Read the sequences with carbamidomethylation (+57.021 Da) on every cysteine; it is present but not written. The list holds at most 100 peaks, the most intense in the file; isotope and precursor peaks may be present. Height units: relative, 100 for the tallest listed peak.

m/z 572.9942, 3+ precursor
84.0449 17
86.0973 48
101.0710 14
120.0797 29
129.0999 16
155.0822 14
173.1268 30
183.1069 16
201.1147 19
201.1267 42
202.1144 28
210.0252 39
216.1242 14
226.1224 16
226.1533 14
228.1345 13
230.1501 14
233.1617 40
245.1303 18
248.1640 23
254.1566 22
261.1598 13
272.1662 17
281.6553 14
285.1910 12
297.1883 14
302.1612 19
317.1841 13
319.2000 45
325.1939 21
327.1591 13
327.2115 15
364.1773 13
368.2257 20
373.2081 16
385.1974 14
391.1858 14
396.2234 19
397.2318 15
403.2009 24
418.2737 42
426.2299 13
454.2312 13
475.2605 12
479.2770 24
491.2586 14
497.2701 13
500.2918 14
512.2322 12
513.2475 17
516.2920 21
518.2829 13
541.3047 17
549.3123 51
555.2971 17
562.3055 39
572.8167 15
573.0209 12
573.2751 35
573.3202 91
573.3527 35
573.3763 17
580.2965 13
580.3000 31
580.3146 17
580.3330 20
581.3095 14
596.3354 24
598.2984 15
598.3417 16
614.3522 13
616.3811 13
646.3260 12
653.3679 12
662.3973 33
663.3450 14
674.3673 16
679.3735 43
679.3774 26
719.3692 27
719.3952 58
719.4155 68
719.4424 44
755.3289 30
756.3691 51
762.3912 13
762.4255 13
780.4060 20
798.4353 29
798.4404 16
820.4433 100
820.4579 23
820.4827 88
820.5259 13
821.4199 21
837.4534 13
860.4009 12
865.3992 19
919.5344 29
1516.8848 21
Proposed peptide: LSPGVAATTVTGLMVATK
Estimated confidence: very high
Also possible: none close
PTMs: none
Calculated mass: 1715.9492 Da
Precursor error: +6.8 ppm
Backbone bonds with an ion: 10 of 17
Order not fixed by the main ion series: L1-S2, P3-A7, T17-K18
Fragment ions: 86.0973 = immonium L/I | 173.1268 = a2 | 183.1069 = b2-H2O | 201.1267 = b2 | 228.1345 = internal-GVA | 230.1501 = y2-H2O | 248.1640 = y2 | 254.1566 = internal-PGV | 272.1662 = internal-TGL | 302.1612 = internal-GLM | 319.2000 = y3 | 325.1939 = internal-PGVA | 373.2081 = internal-ATTV | 396.2234 = internal-PGVAA | 403.2009 = internal-TGLM | 418.2737 = y4 | 497.2701 = internal-PGVAAT | 549.3123 = y5 | 596.3354 = b7 | 662.3973 = y6 | 679.3774 = b8-H2O | 719.4155 = y7 | 780.4060 = b9-H2O | 798.4353 = b9 | 820.4579 = y8 | 919.5344 = y9 | 1516.8848 = y16

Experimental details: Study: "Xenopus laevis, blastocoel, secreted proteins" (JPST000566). Sample from Xenopus laevis. The digestion used trypsin.